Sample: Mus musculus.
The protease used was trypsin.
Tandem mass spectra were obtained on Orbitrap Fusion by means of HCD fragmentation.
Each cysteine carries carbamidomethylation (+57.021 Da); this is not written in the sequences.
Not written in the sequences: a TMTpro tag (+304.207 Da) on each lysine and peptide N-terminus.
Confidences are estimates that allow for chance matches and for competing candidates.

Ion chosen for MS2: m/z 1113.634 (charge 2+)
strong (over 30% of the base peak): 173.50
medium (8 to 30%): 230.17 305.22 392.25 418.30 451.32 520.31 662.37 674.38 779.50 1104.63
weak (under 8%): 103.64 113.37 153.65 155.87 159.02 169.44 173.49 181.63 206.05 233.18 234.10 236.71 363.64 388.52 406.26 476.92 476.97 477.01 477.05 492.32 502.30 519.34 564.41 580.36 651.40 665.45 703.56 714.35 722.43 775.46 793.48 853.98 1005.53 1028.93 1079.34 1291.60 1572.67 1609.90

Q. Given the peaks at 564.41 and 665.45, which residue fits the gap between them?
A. A gap of 101.04 fits threonine (T), residue mass 101.05.

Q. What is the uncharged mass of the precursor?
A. From (m/z − 1.00728) × 2 we get 2225.253 Da.

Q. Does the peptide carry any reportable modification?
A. No, nothing to report.

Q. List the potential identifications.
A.
1) SQPGPAYLDTLNTLK | 99%

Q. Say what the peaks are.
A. tag ion = 305.22, b1 = 392.25, y1 = 451.32, a2 = 492.32, b2-H2O = 502.30, b2 = 520.31, y2 = 564.41, y3 = 665.45, b4 = 674.38, y4 = 779.50, y13 2+ = 853.98, b7 = 1005.53, precursor-H2O 2+ = 1104.63, y12 = 1609.90

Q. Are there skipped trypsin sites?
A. The peptide contains none.

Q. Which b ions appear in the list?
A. b1, b2, b4 and b7.

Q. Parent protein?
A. Utrophin (Utrn, E9Q6R7), residues 906 to 920.

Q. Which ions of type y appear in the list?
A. y1, y2, y3, y4, y12 and y13.